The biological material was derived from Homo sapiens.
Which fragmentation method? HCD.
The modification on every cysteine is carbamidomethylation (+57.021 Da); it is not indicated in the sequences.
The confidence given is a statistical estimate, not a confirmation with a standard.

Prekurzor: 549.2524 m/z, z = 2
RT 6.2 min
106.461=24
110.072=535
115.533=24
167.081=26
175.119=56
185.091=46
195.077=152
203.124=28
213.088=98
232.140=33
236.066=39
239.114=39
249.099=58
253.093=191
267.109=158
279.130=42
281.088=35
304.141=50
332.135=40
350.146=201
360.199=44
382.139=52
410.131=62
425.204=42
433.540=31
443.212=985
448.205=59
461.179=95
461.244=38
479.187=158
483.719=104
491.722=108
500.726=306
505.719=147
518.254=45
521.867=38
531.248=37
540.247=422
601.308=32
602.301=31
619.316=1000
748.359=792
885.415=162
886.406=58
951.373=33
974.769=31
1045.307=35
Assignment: PDHEASTQGR (firm, 99%)
Chemical formula: C43H68N16O18 | Error: +0.5 ppm | Share of listed intensity explained: 86% | Backbone bonds with an ion: 8 of 9 | Protein match: Opioid growth factor receptor (OGFR, Q9NZT2) | Species: Homo sapiens | Precursor neutral mass: 1096.490 Da | Residues the ladder does not order: A5-S6
What each peak is: 175.119 [y1], 232.140 [y2], 360.199 [y3], 461.244 [y4], 619.316 [y6], 748.359 [y7], 885.415 [y8], 443.212 [y8 2+], 500.726 [y9 2+], 213.088 [b2], 350.146 [b3], 479.187 [b4], 531.248 [y5-NH3], 601.308 [y6-H2O], 491.722 [y9-H2O 2+], 195.077 [b2-H2O], 332.135 [b3-H2O], 461.179 [b4-H2O], 185.091 [a2], 540.247 [precursor-H2O 2+], 239.114 [HE-CO internal], 249.099 [HE-H2O internal], 253.093 [DH internal], 267.109 [HE internal], 382.139 [DHE internal], 110.072 [immonium H]